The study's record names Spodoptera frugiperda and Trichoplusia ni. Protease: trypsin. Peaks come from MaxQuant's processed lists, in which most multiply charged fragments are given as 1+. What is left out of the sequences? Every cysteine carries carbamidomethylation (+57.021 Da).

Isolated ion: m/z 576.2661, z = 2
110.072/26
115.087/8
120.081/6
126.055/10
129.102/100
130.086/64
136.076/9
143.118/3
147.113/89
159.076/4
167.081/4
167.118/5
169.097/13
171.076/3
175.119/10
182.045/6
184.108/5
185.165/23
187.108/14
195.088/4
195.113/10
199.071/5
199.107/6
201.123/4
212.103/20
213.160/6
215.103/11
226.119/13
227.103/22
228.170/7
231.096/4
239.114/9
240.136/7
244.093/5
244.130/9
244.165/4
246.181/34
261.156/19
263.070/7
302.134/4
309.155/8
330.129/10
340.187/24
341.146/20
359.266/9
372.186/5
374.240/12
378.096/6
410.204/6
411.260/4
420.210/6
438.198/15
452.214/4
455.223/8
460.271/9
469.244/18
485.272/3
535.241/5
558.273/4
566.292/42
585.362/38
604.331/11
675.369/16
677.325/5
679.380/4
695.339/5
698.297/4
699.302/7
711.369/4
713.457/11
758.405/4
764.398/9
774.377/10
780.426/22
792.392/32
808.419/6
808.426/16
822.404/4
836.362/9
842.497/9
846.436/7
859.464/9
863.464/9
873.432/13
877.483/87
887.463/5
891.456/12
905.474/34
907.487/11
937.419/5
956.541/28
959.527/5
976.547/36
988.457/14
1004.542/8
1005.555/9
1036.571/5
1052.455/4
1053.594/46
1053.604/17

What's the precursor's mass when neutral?
Using (m/z − 1.00728) × 2, the mass is 1150.518 Da.

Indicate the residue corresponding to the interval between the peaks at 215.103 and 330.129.
A difference of 115.026 is observed; it matches aspartate (D), residue mass 115.027.

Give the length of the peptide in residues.
The peptide has 10 residues.

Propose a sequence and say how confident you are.
VDDM(+15.99)ATELNK (confidence 0.99)

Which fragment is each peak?
147.113 y1
261.156 y2
374.240 y3
604.331 y5
675.369 y6
822.404 y7
1052.455 y9
215.103 b2
330.129 b3
129.102 y1-H2O
130.086 y1-NH3
244.130 y2-NH3
485.272 y4-H2O
758.405 y7-CH4SO
873.432 y8-CH4SO
988.457 y9-CH4SO
187.108 a2
302.134 a3